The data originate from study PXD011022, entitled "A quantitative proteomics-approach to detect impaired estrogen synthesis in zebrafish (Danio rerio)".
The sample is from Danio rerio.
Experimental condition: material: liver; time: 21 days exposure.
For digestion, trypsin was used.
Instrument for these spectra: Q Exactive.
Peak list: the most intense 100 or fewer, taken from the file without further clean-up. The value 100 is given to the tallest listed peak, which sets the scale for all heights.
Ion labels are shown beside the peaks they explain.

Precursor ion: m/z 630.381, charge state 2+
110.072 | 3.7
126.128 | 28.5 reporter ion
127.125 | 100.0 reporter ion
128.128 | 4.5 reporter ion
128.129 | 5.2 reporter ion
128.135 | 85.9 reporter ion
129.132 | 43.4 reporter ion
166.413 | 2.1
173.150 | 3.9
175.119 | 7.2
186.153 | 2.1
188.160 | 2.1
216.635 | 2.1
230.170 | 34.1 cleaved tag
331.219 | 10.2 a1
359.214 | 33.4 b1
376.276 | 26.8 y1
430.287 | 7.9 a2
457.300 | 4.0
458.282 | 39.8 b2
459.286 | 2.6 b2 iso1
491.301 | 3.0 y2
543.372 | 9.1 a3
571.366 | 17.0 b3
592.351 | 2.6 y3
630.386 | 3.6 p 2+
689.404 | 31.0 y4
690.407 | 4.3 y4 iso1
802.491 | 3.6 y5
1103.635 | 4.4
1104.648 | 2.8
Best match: (tmt)-EVIPTDK(tmt)
ID confidence: 0.99
Next best: none
Mods: a TMT 6/10/11-plex tag on the N-terminus and a TMT 6/10/11-plex tag on K7
Formula: C51[13C]8H100N10[15N]2O17
Monoisotopic mass: 1258.7538 Da
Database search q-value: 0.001
Order not shown by the fragments: none